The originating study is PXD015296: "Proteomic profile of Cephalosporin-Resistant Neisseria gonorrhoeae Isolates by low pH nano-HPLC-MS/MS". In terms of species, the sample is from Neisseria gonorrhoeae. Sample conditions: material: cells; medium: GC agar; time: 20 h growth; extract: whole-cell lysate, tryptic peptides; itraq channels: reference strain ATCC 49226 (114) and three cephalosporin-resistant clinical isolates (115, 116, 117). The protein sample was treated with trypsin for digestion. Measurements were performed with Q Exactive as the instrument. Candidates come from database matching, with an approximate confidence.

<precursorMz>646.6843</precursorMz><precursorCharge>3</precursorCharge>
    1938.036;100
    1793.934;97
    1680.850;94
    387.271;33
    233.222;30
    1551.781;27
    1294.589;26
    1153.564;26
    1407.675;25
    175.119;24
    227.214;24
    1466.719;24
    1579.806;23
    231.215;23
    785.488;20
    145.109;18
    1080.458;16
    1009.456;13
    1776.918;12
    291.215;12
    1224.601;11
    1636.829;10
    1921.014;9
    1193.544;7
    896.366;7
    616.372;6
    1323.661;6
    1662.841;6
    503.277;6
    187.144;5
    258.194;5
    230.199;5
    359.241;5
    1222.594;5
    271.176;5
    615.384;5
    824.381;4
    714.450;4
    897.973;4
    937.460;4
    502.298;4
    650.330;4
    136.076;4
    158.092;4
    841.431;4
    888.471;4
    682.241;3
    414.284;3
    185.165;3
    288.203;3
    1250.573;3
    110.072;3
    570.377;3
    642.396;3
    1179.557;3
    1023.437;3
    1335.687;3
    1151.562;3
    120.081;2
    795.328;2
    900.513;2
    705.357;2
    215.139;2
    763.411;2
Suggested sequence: [iTRAQ4plex]-ITIGSSAQNDAVLDVIR + a sodium ion in place of a proton (+21.982 Da) (site open)
Match probability: 0.90
Lower-ranked matches: none
Protein match: Histidinol-phosphate aminotransferase (hisC, Q5F7D7)
Protein positions: 339-355
Peak annotations: 1938.036 (precursor), 1680.850 (y16), 387.271 (y3), 1551.781 (b14), 1153.564 (b10), 175.119 (y1), 1466.719 (y14), 1579.806 (y15), 785.488 (y7), 145.109 (tag ion), 1224.601 (b11), 616.372 (b5), 1323.661 (b12), 1662.841 (y16-H2O), 258.194 (b1), 230.199 (a1), 359.241 (b2), 271.176 (y2-NH3), 615.384 (y5), 714.450 (y6), 502.298 (y4), 158.092 (y1-NH3), 288.203 (y2), 705.357 (y13++)